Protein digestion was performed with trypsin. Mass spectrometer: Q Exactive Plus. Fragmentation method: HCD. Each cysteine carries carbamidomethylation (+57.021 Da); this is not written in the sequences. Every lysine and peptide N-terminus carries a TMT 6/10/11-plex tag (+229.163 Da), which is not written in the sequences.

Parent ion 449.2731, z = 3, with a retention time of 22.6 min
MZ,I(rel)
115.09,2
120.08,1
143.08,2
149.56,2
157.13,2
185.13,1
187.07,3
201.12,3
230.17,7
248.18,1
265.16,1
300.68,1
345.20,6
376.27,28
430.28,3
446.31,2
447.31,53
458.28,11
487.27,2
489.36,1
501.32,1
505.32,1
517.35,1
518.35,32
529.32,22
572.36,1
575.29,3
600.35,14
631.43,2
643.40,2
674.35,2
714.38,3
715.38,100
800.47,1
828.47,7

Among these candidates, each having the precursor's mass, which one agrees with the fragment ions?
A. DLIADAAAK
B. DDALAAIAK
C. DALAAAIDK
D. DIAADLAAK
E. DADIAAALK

D (DIAADLAAK). How many b and y ions match? 7 for A, 6 for B, 5 for C, 10 for D and 6 for E.

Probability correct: 99%
Peaks accounted for:
b5 715.38
y2 447.31
y3 518.35
y1 376.27
b3 529.32
b4 600.35
b2 458.28
b6 828.47
intact tag 230.17
b1 345.20
a2 430.28
internal AD 187.07
y4 631.43
internal AA-CO 115.09
internal AA 143.08
internal IA-CO 157.13
a4 572.36
y6-NH3 800.47
internal IA 185.13